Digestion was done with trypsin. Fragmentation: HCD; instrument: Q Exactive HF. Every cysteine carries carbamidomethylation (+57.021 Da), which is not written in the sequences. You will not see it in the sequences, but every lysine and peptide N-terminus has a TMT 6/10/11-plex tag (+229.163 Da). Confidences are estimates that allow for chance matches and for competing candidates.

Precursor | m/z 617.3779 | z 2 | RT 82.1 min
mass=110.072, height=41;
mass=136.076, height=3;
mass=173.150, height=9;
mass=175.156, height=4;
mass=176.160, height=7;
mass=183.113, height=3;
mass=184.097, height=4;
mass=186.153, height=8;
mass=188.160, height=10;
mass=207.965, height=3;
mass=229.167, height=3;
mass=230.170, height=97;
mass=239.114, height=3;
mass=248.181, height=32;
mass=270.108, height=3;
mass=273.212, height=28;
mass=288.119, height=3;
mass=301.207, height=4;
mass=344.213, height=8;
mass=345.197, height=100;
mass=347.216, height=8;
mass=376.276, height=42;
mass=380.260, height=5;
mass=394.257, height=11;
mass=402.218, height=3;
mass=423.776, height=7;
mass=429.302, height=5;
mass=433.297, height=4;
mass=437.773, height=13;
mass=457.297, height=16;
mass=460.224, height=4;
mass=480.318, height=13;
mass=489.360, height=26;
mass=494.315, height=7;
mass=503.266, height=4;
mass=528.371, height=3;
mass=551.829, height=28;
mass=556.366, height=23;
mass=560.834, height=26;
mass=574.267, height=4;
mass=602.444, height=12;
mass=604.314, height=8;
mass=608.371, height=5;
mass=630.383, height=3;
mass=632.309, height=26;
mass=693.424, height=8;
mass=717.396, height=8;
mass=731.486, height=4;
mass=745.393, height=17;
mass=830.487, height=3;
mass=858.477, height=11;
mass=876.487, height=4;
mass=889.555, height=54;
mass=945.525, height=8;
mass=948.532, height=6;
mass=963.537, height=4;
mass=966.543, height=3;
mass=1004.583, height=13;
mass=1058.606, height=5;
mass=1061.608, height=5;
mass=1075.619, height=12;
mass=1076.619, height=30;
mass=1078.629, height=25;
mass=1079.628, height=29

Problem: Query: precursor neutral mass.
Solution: A neutral mass of 1232.741 Da follows from (m/z − 1.00728) × 2.

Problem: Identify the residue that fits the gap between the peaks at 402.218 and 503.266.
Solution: gap=101.048; residue=threonine (T); residue mass=101.048

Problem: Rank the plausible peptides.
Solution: N[Deamidated]GTEILK [0.99]

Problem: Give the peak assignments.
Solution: {"345.197": "b1", "230.170": "cleaved tag", "889.555": "y6", "376.276": "y1", "632.309": "b4", "489.360": "y2", "745.393": "b5", "602.444": "y3", "858.477": "b6", "717.396": "a5", "604.314": "a4", "608.371": "prec-H2O^2", "503.266": "b3", "731.486": "y4", "402.218": "b2", "270.108": "int GTE-H2O", "288.119": "int GTE", "830.487": "a6"}

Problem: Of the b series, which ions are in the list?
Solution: b1, b2, b3, b4, b5 and b6.